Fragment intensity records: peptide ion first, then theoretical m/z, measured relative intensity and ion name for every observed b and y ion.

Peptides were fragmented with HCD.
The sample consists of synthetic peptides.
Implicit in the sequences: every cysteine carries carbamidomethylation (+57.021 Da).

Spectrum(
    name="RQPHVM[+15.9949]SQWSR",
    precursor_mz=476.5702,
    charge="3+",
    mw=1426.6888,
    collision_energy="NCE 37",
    peaks=[(519.279, 100, "b4"), (260.143, 75, "b4++"), (663.321, 45, "y5"), (175.119, 22, "y1"), (285.167, 22, "b2"), (448.230, 18, "y3"), (309.677, 15, "b5++"), (576.289, 13, "y4"), (382.220, 12, "b3"), (262.151, 10, "y2"), (810.356, 9, "y6"), (383.195, 7, "b6++"), (618.347, 6, "b5"), (909.425, 3, "y7"), (426.711, 2, "b7++"), (490.740, 2, "b8++"), (523.745, 1, "y8++")]
)

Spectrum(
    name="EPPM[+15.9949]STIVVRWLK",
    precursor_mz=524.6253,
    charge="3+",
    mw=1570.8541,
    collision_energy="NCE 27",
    peaks=[(673.387, 100, "y11++"), (551.343, 19, "y9++"), (624.860, 11, "y10++"), (400.761, 4, "y6++"), (507.827, 4, "y8++"), (147.113, 3, "y1"), (457.303, 3, "y7++"), (800.514, 3, "y6"), (701.446, 2, "y5"), (1101.678, 2, "y9"), (227.103, 1, "b2"), (602.377, 1, "y4")]
)

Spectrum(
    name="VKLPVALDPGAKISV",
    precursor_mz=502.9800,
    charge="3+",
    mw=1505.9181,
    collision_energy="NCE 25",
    peaks=[(336.208, 100, "y7++"), (671.409, 39, "y7"), (608.413, 14, "b6"), (836.524, 14, "b8"), (418.766, 13, "b8++"), (393.721, 11, "y8++"), (228.171, 8, "b2"), (574.356, 8, "y6"), (467.292, 6, "b9++"), (786.436, 6, "y8"), (361.252, 4, "b7++"), (721.497, 4, "b7"), (205.118, 3, "y2"), (341.255, 3, "b3"), (118.086, 2, "y1"), (517.334, 2, "y5"), (583.843, 2, "y12++"), (640.385, 2, "y13++"), (304.710, 1, "b6++"), (446.297, 1, "y4"), (695.427, 1, "b14++")]
)

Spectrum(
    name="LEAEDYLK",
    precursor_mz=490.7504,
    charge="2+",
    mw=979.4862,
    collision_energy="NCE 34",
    peaks=[(738.367, 100, "y6"), (243.134, 46, "b2"), (867.409, 42, "y7"), (260.197, 28, "y2"), (423.260, 26, "y3"), (538.287, 22, "y4"), (147.113, 19, "y1"), (667.330, 14, "y5"), (314.171, 4, "b3"), (721.304, 2, "b6"), (558.241, 1, "b5")]
)

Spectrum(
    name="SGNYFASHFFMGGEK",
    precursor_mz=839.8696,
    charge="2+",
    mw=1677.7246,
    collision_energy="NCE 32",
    peaks=[(259.104, 100, "b3"), (1110.504, 83, "y10"), (1039.467, 65, "y9"), (668.307, 60, "y6"), (815.376, 59, "y7"), (390.198, 54, "y4"), (1257.572, 54, "y11"), (521.239, 45, "y5"), (952.435, 43, "y8"), (422.167, 39, "b4"), (147.113, 34, "y1"), (145.061, 19, "b2"), (629.290, 19, "y11++"), (710.821, 18, "y12++"), (333.177, 17, "y3"), (1011.432, 14, "b9"), (864.363, 13, "b8"), (555.755, 10, "y10++"), (569.235, 10, "b5"), (1158.500, 10, "b10"), (1420.635, 10, "y12"), (520.237, 9, "y9++"), (276.155, 8, "y2"), (476.721, 7, "y8++"), (640.273, 7, "b6"), (767.843, 7, "y13++"), (796.354, 6, "y14++"), (1289.541, 4, "b11"), (1403.584, 4, "b13"), (1532.626, 4, "b14"), (727.305, 3, "b7"), (1346.562, 2, "b12"), (1534.678, 2, "y13")]
)

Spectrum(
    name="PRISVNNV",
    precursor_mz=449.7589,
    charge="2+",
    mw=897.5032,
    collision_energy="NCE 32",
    peaks=[(667.389, 100, "b6"), (553.346, 57, "b5"), (454.277, 50, "b4"), (781.432, 41, "b7"), (254.161, 23, "b2"), (334.198, 21, "b6++"), (118.086, 13, "y1"), (232.129, 12, "y2"), (227.642, 9, "b4++"), (367.245, 7, "b3"), (391.219, 5, "b7++"), (277.176, 4, "b5++"), (346.172, 2, "y3"), (801.458, 1, "y7")]
)